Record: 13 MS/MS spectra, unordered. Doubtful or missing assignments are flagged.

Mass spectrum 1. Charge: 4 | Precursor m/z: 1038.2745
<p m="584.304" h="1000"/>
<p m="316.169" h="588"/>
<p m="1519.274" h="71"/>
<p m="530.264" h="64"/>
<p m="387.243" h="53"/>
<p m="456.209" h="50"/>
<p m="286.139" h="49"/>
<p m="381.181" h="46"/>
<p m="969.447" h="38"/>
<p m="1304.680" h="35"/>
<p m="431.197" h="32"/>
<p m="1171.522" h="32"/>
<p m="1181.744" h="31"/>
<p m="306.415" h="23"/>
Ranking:
  MLAVDPFADENNLILHFLINKNDILDMARNDPPADGK 60%
Assigned peaks: int. AVD = 286.139 | b3 = 316.169 | int. LDMA = 431.197 | b5 = 530.264 | y6 = 584.304

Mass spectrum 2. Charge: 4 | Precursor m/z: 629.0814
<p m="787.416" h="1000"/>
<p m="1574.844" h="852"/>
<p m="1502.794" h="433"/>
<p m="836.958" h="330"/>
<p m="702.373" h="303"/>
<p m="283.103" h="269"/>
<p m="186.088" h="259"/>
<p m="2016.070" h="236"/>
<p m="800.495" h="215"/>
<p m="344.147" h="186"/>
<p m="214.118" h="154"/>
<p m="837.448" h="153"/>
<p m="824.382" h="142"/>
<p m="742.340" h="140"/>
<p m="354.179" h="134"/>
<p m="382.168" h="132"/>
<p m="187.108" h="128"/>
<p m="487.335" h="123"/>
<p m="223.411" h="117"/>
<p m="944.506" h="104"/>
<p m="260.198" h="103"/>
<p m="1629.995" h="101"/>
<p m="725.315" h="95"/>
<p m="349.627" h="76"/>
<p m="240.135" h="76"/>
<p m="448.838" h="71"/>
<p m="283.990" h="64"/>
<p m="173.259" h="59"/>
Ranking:
  ANGGVVEDVVAVVNRMEGAEEKLK 90%
Molecular formula: C106H181N31O37S
Theoretical neutral mass: 2512.2955 Da
Error: +0.4 ppm
Bond coverage: 8 of 23
From protein: Orotate phosphoribosyltransferase (pyrE, A0A060HR74)
Position in protein: 141-164
Order not fixed by the main ion series: A1-N2, G3-V6, E7-D8, V13-K22, L23-K24
Assigned peaks: b2 = 186.088 | int. VN = 214.118 | y2 = 260.198 | b4-NH3 = 283.103 | int. VED = 344.147 | b5-NH3 = 382.168 | y12(2+) = 702.373 | b8-NH3 = 725.315 | b8 = 742.340 | y14(2+) = 787.416 | b9-NH3 = 824.382 | y15(2+) = 836.958 | y13 = 1502.794 | y18 = 2016.070

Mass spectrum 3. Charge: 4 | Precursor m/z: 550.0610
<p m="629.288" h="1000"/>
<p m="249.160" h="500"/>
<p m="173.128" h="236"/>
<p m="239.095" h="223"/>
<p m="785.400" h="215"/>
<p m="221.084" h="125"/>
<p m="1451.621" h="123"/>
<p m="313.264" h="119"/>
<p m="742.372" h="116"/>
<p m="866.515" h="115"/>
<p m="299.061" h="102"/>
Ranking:
  VREEDISILYIVQHELLK 60%
Assigned peaks: b5 = 629.288 | b6 = 742.372 | y7 = 866.515

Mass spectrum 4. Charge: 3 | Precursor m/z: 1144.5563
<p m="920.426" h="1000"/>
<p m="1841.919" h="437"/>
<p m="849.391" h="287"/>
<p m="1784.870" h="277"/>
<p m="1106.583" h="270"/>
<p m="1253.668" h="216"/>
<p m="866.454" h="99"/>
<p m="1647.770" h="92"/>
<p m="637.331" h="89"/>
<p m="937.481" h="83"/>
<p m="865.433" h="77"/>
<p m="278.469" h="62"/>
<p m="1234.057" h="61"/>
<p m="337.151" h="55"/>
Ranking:
  RSSSC[Carbamidomethyl]TAVAPSSTANLGPGYDVFGLALDALYDR 90%
Molecular formula: C148H231N41O51S
Theoretical neutral mass: 3430.6463 Da
Error: +0.2 ppm
Bond coverage: 8 of 32
From protein: Homoserine kinase (thrB, A0A060HNB0)
Position in protein: 18-50
Order not fixed by the main ion series: R1-V8, P10-L16, P18-V22, G24-A26, L27-D28, A29-R33
Assigned peaks: y5 = 637.331 | b8 = 849.391 | y7 = 865.433 | b9 = 920.426 | y10 = 1106.583 | y11 = 1253.668 | b17 = 1647.770 | y16 = 1784.870 | y17 = 1841.919

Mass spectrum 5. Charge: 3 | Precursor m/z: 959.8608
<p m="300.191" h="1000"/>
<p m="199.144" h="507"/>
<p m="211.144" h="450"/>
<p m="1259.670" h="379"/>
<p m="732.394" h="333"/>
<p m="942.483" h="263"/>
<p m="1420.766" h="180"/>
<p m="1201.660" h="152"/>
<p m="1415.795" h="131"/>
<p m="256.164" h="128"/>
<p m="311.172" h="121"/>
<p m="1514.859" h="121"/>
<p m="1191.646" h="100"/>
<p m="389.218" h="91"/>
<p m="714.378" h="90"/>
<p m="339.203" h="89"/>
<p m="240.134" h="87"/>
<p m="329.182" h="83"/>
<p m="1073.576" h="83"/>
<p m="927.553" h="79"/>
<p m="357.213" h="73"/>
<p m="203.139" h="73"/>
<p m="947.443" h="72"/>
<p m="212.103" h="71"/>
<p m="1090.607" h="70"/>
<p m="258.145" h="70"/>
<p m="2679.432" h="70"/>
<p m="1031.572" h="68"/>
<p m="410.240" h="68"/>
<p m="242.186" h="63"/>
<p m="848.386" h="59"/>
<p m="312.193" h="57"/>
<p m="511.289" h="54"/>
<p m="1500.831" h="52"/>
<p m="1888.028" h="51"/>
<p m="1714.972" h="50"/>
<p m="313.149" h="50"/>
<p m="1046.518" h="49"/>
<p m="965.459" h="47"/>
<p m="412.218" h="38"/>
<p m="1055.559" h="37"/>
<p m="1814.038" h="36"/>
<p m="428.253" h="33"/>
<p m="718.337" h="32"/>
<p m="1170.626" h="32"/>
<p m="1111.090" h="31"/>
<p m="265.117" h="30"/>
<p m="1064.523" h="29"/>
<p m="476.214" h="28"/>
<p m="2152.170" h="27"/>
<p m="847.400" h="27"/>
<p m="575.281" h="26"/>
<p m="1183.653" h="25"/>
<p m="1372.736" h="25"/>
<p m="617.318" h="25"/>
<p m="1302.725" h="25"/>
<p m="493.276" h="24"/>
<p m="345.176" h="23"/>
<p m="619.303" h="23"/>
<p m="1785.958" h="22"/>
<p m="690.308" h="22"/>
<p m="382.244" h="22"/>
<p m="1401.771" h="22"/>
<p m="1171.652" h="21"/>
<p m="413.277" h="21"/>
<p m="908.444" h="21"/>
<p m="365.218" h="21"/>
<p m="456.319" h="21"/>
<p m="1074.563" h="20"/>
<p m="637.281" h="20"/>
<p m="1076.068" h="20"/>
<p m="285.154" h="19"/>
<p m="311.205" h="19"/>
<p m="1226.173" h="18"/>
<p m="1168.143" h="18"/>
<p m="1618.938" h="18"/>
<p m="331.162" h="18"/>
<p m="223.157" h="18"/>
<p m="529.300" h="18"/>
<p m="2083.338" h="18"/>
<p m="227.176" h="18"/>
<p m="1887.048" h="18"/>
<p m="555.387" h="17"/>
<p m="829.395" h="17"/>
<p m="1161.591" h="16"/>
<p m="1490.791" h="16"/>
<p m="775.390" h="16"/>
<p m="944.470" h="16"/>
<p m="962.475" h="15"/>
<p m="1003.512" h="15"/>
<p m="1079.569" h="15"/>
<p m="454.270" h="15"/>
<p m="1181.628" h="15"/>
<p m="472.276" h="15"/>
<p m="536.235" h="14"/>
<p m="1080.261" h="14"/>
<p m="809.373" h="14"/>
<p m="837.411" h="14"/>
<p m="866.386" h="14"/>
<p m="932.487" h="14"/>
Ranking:
  VVGTATYTDGVVTLKIPMPYKETIPIA 99%
Molecular formula: C133H217N29O39S
Theoretical neutral mass: 2876.5609 Da
Error: -0.1 ppm
Bond coverage: 16 of 26
From protein: Heat-shock protein Hsp21 (hsp21, A0A060HNM8)
Position in protein: 102-128
Order not fixed by the main ion series: Y7-D9, T13-L14, P17-M18, P19-T23, I26-A27
Assigned peaks: b2 = 199.144 | y2 = 203.139 | int. IP = 211.144 | int. KE-H2O = 240.134 | int. LK = 242.186 | b3 = 256.164 | int. KE = 258.145 | int. TY = 265.117 | y3 = 300.191 | int. TIP = 312.193 | int. VGTA = 329.182 | int. GTAT = 331.162 | b4-H2O = 339.203 | b4 = 357.213 | int. PYK = 389.218 | b5-H2O = 410.240 | y4 = 413.277 | b5 = 428.253 | int. TLKI = 456.319 | int. KETI = 472.276 | b6-H2O = 511.289 | b6 = 529.300 | int. PYKETI = 732.394 | b8-H2O = 775.390 | b9 = 908.444 | b10-H2O = 947.443 | b10 = 965.459 | y9 = 1031.572 | b11-H2O = 1046.518 | b11 = 1064.523 | y11 = 1259.670 | y24-H2O(2+) = 1302.725 | y12 = 1372.736 | y13 = 1500.831 | y15 = 1714.972 | y16 = 1814.038 | y25 = 2679.432

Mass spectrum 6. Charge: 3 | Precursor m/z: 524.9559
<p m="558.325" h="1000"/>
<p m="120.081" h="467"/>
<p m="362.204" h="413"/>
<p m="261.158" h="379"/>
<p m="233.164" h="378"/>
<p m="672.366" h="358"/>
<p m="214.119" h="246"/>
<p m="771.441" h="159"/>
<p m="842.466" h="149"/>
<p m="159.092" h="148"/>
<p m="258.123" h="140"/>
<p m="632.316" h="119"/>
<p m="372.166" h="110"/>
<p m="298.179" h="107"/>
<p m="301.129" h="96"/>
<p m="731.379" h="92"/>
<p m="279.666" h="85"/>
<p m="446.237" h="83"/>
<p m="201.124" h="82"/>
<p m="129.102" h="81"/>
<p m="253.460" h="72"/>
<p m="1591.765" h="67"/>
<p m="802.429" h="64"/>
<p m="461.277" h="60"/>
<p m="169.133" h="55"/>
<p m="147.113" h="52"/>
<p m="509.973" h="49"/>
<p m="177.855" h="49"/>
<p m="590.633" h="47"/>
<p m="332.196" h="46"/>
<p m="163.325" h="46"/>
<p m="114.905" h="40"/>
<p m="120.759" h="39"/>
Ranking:
  LFAWNVAVNPVTNK 99%
Molecular formula: C74H113N19O19
Theoretical neutral mass: 1571.8460 Da
Error: -0.1 ppm
Bond coverage: 10 of 13
From protein: 40-residue YVTN family beta-propeller repeat protein (NVIE_012200, A0A060HIV7)
Position in protein: 328-341
Order not fixed by the main ion series: L1-F2, W4-N5, T12-N13
Assigned peaks: imm F = 120.081 | y1-H2O = 129.102 | y1 = 147.113 | imm W = 159.092 | int. VT = 201.124 | int. NV = 214.119 | a2 = 233.164 | int. AW = 258.123 | b2 = 261.158 | y5(2+) = 279.666 | int. WN = 301.129 | b3 = 332.196 | y3 = 362.204 | int. AWN = 372.166 | y4 = 461.277 | y5 = 558.325 | b5 = 632.316 | y6 = 672.366 | b6 = 731.379 | y7 = 771.441 | b7 = 802.429 | y8 = 842.466

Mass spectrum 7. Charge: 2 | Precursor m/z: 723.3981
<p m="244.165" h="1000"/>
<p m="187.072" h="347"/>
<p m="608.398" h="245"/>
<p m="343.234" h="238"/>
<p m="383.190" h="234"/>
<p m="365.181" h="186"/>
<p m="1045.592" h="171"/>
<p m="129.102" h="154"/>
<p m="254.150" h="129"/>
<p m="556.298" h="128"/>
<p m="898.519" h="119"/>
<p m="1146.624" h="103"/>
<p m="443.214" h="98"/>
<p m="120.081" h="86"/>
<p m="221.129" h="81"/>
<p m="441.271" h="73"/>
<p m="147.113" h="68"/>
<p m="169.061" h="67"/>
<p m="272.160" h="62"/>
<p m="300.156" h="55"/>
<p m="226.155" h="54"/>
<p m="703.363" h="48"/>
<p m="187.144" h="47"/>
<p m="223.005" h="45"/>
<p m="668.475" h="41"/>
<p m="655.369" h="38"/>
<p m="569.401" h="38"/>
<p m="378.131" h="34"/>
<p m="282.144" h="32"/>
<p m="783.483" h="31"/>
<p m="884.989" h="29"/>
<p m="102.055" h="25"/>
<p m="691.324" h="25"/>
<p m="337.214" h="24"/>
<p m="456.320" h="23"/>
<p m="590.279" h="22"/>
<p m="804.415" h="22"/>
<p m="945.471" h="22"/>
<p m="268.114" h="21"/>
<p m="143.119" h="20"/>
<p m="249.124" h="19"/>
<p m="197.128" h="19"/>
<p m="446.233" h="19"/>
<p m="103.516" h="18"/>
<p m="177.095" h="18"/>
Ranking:
  EGLTFDDVLLVPK 99%
Molecular formula: C67H108N14O21
Theoretical neutral mass: 1444.7813 Da
Error: +0.2 ppm
Bond coverage: 11 of 12
From protein: Inosine-5'-monophosphate dehydrogenase (guaB, A0A060HU17)
Position in protein: 5-17
Order not fixed by the main ion series: E1-G2
Assigned peaks: a1 = 102.055 | imm F = 120.081 | y1-H2O = 129.102 | y1 = 147.113 | b2-H2O = 169.061 | b2 = 187.072 | int. VP = 197.128 | int. TF-CO = 221.129 | y2-H2O = 226.155 | y2 = 244.165 | int. TF = 249.124 | a3 = 272.160 | b3-H2O = 282.144 | b3 = 300.156 | y3 = 343.234 | int. FDD = 378.131 | b4-H2O = 383.190 | int. DVLL = 441.271 | int. DDVL = 443.214 | y4 = 456.320 | y5 = 569.401 | y6 = 668.475 | y7 = 783.483 | y8 = 898.519 | y9 = 1045.592 | y10 = 1146.624

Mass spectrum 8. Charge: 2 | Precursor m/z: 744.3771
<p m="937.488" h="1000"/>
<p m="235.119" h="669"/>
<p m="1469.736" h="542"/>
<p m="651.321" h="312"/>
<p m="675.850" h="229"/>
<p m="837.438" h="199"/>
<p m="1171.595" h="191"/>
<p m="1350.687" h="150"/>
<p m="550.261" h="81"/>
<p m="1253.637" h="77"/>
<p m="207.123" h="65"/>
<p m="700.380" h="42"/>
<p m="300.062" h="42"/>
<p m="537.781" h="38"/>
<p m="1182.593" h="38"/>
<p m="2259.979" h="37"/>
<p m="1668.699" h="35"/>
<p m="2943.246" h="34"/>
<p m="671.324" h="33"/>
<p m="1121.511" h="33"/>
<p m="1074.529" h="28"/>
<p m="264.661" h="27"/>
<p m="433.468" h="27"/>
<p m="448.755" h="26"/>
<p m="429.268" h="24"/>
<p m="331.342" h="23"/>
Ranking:
  HPAFLRDPEMFK 90%
Molecular formula: C69H102N18O17S
Theoretical neutral mass: 1486.7391 Da
Error: +0.4 ppm
Bond coverage: 5 of 11
From protein: Putative beta-lactamase domain protein (NVIE_022450, A0A060HSR7)
Position in protein: 260-271
Order not fixed by the main ion series: F4-D7, P8-F11
Assigned peaks: a2 = 207.123 | b2 = 235.119 | y5 = 651.321 | b11(2+) = 671.324 | y11(2+) = 675.850 | int. PAFLRD = 700.380 | b7 = 837.438 | y9 = 1182.593 | y10 = 1253.637 | y11 = 1350.687

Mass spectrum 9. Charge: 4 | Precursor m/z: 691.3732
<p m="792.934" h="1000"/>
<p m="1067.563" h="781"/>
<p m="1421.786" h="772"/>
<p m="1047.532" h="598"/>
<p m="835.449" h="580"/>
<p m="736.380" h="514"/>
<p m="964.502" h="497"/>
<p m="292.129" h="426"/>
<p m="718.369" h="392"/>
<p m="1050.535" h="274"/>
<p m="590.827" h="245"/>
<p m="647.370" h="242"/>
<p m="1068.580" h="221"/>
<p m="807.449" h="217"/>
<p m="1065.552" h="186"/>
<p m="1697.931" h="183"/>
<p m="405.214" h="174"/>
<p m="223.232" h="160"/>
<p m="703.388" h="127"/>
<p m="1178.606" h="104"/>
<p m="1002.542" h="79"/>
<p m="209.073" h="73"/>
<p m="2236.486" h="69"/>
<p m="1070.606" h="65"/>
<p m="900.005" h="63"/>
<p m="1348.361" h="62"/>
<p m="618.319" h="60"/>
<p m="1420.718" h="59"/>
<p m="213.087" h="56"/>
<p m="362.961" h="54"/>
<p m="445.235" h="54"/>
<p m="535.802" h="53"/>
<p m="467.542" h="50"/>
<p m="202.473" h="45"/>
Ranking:
  RMFISTVETIYQIIPYYEALRR 90%
Molecular formula: C128H200N32O34S
Theoretical neutral mass: 2761.4625 Da
Error: +0.4 ppm
Bond coverage: 10 of 21
From protein: DNA-directed RNA polymerase subunit Rpo10 (rpoN, A0A060HQJ5)
Position in protein: 47-68
Order not fixed by the main ion series: R1-T6, P15-Y16, Y17-R22
Assigned peaks: int. YQ = 292.129 | int. IYQ = 405.214 | y9(2+) = 590.827 | y10(2+) = 647.370 | b6-H2O = 718.369 | b6 = 736.380 | y12(2+) = 792.934 | y6 = 807.449 | b7 = 835.449 | y14(2+) = 900.005 | b8 = 964.502 | b9-H2O = 1047.532 | y8-NH3 = 1050.535 | b9 = 1065.552 | y8 = 1067.563 | b10 = 1178.606 | y11 = 1421.786 | y13 = 1697.931

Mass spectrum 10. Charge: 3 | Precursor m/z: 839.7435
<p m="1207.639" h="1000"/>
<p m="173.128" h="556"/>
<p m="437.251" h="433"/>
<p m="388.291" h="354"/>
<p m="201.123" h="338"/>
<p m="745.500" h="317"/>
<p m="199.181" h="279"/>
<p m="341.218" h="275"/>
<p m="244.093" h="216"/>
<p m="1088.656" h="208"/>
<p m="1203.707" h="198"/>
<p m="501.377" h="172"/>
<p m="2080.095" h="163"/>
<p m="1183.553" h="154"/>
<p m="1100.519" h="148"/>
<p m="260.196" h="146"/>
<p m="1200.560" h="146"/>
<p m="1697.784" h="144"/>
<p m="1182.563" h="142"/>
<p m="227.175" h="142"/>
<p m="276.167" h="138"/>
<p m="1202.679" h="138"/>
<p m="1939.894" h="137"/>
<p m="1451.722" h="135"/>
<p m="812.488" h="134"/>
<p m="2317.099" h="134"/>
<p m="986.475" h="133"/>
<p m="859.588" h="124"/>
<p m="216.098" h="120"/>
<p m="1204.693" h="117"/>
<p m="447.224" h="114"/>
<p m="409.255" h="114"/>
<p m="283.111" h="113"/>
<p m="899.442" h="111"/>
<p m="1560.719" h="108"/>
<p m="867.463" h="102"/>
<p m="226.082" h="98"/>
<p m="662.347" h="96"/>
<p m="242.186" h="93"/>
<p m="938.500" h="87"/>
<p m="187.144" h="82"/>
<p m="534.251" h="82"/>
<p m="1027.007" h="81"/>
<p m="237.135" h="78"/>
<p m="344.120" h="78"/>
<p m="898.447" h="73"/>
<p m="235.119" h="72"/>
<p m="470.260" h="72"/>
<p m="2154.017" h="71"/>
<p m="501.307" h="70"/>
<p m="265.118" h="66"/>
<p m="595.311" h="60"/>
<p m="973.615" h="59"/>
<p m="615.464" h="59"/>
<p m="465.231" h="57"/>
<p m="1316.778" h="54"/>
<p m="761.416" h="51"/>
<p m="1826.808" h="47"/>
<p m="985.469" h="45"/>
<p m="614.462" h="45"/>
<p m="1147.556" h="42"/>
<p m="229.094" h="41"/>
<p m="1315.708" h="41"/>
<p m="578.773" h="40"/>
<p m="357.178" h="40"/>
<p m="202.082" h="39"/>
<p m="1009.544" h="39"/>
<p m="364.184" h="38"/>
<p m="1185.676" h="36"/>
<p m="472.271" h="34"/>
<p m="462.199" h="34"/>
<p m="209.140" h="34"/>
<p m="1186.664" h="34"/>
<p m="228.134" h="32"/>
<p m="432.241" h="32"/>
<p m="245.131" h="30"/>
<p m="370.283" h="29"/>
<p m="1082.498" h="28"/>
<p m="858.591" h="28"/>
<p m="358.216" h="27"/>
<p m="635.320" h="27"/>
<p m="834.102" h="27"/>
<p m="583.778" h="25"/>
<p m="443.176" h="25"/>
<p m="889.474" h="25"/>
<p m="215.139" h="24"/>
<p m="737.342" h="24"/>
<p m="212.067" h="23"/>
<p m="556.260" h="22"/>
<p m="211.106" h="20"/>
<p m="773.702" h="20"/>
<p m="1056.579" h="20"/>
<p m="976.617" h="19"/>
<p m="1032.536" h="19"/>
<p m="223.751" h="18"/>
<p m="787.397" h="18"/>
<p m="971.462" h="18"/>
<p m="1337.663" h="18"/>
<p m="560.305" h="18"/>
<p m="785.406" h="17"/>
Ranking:
  SLYTILEHSYYEEQVKEETR 99%
Molecular formula: C112H169N27O39
Theoretical neutral mass: 2516.2071 Da
Error: +0.6 ppm
Bond coverage: 14 of 19
From protein: glycine--tRNA ligase (glyS, A0A060HNI3)
Position in protein: 394-413
Order not fixed by the main ion series: S1-L2, T19-R20
Assigned peaks: a2 = 173.128 | b2 = 201.123 | y2 = 276.167 | int. EQV = 357.178 | b3 = 364.184 | b4-H2O = 447.224 | b4 = 465.231 | y4 = 534.251 | b5-H2O = 560.305 | y5 = 662.347 | y11(2+) = 737.342 | y6 = 761.416 | y7 = 889.474 | y16(2+) = 1027.007 | y9 = 1147.556 | y12 = 1560.719 | y13 = 1697.784 | y14 = 1826.808 | y15 = 1939.894 | y17 = 2154.017 | y18 = 2317.099

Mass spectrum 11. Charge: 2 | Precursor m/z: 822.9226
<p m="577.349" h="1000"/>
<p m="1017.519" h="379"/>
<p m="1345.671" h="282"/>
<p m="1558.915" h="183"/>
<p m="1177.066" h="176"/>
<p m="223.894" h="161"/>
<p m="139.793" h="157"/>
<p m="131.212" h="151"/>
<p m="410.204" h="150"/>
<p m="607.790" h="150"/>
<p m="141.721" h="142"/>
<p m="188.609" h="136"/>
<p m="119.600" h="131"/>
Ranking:
  EGIGATVYYNPPVHK 60%
Assigned peaks: b5-H2O = 410.204 | y5 = 577.349 | y8 = 1017.519 | y12 = 1345.671

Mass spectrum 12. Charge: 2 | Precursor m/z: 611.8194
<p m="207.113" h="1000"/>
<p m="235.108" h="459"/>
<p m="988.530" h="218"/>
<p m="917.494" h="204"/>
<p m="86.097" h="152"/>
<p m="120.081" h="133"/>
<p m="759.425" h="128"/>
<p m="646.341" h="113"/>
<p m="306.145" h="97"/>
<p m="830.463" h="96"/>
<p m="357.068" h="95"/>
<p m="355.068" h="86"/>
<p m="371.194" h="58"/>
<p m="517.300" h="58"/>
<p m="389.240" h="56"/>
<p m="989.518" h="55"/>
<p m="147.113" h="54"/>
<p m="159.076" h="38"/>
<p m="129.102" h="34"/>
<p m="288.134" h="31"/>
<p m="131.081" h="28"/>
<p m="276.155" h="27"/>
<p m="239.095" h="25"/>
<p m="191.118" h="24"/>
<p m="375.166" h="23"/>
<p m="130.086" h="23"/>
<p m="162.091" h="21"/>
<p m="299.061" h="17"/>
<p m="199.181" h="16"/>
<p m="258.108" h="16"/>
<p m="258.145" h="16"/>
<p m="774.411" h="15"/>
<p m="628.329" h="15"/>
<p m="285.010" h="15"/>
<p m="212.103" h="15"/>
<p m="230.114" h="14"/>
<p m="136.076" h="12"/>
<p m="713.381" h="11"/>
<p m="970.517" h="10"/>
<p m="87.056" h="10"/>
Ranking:
  SFASAIEQIEK 99%
Molecular formula: C54H87N13O19
Theoretical neutral mass: 1221.6241 Da
Error: +0.1 ppm
Bond coverage: 9 of 10
From protein: Putative tRNA-splicing endonuclease (endA1, A0A060HLT4)
Position in protein: 161-171
Order not fixed by the main ion series: S1-F2
Assigned peaks: imm L/I = 86.097 | imm F = 120.081 | y1-H2O = 129.102 | y1-NH3 = 130.086 | int. AS-CO = 131.081 | y1 = 147.113 | int. AS = 159.076 | a2 = 207.113 | int. ASA-H2O = 212.103 | int. ASA = 230.114 | b2 = 235.108 | int. EQ = 258.108 | y2-H2O = 258.145 | y2 = 276.155 | b3-H2O = 288.134 | b3 = 306.145 | int. IEQ = 371.194 | b4-H2O = 375.166 | y3 = 389.240 | y4 = 517.300 | y5-H2O = 628.329 | y5 = 646.341 | y6 = 759.425 | y7 = 830.463 | y8 = 917.494 | y9-H2O = 970.517 | y9 = 988.530

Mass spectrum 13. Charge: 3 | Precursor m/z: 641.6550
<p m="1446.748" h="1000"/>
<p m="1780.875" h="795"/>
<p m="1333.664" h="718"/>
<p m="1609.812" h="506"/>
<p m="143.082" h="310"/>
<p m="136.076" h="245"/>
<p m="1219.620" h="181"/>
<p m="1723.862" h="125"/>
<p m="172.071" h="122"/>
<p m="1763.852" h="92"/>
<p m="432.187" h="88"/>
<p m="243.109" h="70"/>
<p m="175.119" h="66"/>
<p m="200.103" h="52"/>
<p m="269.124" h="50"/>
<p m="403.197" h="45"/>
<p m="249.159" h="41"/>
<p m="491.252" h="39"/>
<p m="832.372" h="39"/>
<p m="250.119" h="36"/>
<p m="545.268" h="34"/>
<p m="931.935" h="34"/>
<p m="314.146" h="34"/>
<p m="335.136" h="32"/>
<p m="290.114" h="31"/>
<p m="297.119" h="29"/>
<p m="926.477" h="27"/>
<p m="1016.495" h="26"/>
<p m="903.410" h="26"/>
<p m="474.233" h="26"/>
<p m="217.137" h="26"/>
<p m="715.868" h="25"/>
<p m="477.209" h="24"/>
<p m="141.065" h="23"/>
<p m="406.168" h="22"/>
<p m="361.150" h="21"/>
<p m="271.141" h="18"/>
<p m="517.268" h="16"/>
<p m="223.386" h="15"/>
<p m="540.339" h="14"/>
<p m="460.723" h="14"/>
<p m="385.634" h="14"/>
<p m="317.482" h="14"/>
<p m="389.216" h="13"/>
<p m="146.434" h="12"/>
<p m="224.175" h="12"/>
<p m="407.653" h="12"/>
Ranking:
  AAGNYLNSVLATQEC[Carbamidomethyl]RR 99%
Molecular formula: C79H131N27O27S
Theoretical neutral mass: 1921.9428 Da
Error: +0.2 ppm
Bond coverage: 10 of 16
From protein: Branched-chain-amino-acid aminotransferase (ilvE1, A0A060HE93)
Position in protein: 158-174
Order not fixed by the main ion series: S8-V9, A11-E14, C15-R16
Assigned peaks: imm Y = 136.076 | b2 = 143.082 | int. GN = 172.071 | y1 = 175.119 | b3 = 200.103 | int. AGN = 243.109 | b4-NH3 = 297.119 | b4 = 314.146 | int. GNY = 335.136 | y7(2+) = 460.723 | b5 = 477.209 | y3 = 491.252 | y8(2+) = 517.268 | y6-NH3 = 832.372 | y7-NH3 = 903.410 | y8-NH3 = 1016.495 | y10 = 1219.620 | y11 = 1333.664 | y12 = 1446.748 | y13 = 1609.812 | y14 = 1723.862 | y15-NH3 = 1763.852 | y15 = 1780.875

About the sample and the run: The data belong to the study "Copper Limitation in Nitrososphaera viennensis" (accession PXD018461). The biological source of the sample is Nitrososphaera viennensis EN76. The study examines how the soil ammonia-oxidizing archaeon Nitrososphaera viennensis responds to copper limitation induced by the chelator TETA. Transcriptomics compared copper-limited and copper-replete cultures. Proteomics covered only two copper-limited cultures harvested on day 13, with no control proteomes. Digestion: trypsin. The spectra were recorded on Q Exactive Plus. Peaks come from MaxQuant's processed lists, in which most multiply charged fragments are given as 1+.